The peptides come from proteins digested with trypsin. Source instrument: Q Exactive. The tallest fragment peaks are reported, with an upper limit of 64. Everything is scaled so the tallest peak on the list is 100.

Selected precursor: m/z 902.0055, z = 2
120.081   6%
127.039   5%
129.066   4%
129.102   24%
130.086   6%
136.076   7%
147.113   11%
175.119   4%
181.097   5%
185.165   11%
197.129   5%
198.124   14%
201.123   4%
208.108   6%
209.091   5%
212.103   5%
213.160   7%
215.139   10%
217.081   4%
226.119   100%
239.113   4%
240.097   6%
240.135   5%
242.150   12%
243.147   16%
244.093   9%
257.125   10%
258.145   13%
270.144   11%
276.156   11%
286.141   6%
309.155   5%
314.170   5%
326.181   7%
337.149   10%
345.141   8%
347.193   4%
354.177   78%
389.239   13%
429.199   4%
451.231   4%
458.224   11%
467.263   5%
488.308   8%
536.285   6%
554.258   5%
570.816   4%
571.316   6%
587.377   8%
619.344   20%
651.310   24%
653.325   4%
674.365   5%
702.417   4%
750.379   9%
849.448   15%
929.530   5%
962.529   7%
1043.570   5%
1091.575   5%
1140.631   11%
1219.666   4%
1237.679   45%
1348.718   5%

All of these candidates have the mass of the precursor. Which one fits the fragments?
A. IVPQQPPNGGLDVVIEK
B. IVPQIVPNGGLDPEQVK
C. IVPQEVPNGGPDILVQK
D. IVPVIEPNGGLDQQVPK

Option A. A count of matched b and y ions gives 12 for A, 2 for B, 2 for C and 2 for D.

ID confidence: secure
Ion assignments: 354.177 (int PQQ), 1237.679 (y12), 129.102 (y1-H2O), 619.344 (y12 2+), 258.145 (y2-H2O), 389.239 (y3), 147.113 (y1), 1140.631 (y11), 185.165 (a2), 276.156 (y2), 488.308 (y4), 587.377 (y5), 213.160 (b2), 536.285 (int PPNGGL), 130.086 (y1-NH3), 286.141 (int GLD), 1348.718 (y13-NH3), 314.170 (int DVV), 929.530 (y9), 674.365 (y13-H2O 2+), 309.155 (int PPN), 554.258 (int PNGGLD), 1043.570 (y10), 1219.666 (y12-H2O), 451.231 (int PQQP), 570.816 (y11 2+)